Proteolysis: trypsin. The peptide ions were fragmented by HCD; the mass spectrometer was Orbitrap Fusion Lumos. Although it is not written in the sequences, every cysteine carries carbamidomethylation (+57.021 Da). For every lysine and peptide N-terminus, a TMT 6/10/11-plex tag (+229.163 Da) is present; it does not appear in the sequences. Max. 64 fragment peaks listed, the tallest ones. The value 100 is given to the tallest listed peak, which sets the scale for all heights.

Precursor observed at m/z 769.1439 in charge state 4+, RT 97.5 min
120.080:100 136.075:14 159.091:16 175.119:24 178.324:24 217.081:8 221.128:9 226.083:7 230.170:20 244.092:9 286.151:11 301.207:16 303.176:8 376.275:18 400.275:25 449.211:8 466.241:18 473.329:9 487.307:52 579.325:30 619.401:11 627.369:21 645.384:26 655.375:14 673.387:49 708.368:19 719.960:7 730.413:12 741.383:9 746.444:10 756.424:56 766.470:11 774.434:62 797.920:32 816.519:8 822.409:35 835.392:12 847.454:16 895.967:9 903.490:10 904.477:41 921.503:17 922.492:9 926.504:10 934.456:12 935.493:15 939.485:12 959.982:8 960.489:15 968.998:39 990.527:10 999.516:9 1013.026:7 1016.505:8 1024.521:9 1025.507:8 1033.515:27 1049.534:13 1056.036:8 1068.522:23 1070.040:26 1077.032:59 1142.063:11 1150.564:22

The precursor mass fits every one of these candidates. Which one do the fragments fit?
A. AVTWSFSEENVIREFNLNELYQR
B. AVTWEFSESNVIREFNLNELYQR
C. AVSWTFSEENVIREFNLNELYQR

(C)
Matches among the b and y ions: 23 for A, 18 for B and 25 for C.

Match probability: 99%
Marked peaks: 175.119 = y1, 303.176 = y2, 466.241 = y3, 579.325 = y4, 708.368 = y5, 822.409 = y6, 935.493 = y7, 1049.534 = y8, 741.383 = y11^2, 797.920 = y12^2, 847.454 = y13^2, 904.477 = y14^2, 968.998 = y15^2, 1033.515 = y16^2, 1077.032 = y17^2, 1150.564 = y18^2, 301.207 = b1, 400.275 = b2, 487.307 = b3, 673.387 = b4, 774.434 = b5, 921.503 = b6, 939.485 = b14^2, 1013.026 = b15^2, 1070.040 = b16^2, 286.151 = y2-NH3, 449.211 = y3-NH3, 895.967 = y14-NH3^2, 959.982 = y15-H2O^2, 960.489 = y15-NH3^2, 1024.521 = y16-H2O^2, 1068.522 = y17-NH3^2, 1142.063 = y18-NH3^2, 655.375 = b4-H2O, 756.424 = b5-H2O, 903.490 = b6-H2O, 990.527 = b7-H2O, 746.444 = a5, 217.081 = int. SE, 226.083 = int. EN-H2O, 244.092 = int. EN, 120.080 = immonium F, 136.075 = immonium Y, 159.091 = immonium W, 230.170 = intact tag